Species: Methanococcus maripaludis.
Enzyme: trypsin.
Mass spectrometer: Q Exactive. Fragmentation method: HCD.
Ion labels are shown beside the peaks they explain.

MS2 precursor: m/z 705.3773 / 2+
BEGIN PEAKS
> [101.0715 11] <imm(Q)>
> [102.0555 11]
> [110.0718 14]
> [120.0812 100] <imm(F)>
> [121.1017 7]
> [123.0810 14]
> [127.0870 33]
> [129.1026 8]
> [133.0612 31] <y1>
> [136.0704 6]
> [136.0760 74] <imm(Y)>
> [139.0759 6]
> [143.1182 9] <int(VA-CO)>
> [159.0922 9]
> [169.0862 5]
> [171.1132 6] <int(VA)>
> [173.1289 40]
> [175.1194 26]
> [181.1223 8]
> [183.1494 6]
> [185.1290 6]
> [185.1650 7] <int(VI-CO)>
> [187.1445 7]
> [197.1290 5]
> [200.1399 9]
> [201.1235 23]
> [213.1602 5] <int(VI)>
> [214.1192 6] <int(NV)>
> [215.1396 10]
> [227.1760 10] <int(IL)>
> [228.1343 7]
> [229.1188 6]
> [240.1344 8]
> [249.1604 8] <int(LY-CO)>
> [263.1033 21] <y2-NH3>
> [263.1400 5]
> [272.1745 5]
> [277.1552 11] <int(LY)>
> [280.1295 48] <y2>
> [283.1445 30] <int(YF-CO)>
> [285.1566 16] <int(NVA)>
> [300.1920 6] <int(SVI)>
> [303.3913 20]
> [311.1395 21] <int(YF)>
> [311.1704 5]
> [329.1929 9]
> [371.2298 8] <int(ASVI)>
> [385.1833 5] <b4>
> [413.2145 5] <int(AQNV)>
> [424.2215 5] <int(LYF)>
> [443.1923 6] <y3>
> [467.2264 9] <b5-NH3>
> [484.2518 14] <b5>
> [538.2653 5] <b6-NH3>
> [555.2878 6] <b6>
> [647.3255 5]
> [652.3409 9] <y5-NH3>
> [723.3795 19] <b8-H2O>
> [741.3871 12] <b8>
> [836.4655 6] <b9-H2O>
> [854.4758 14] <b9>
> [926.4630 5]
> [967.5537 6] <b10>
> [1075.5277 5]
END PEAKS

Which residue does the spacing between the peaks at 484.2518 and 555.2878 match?
Subtraction gives 71.0360, which matches the residue mass of alanine (A) (71.0371).

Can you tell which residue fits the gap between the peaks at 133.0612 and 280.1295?
The peaks are 147.0683 apart, matching phenylalanine (F) with residue mass 147.0684.

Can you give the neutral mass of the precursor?
M = (m/z − 1.00728) × 2 = 1408.740 Da.

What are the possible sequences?
AAQNVASVILYFN
How sure: near certain

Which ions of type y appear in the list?
y1, y2 and y3.

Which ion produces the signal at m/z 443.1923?
m/z 443.1923 is identified as y3, representing the last 3 residues (YFN), charge 1+.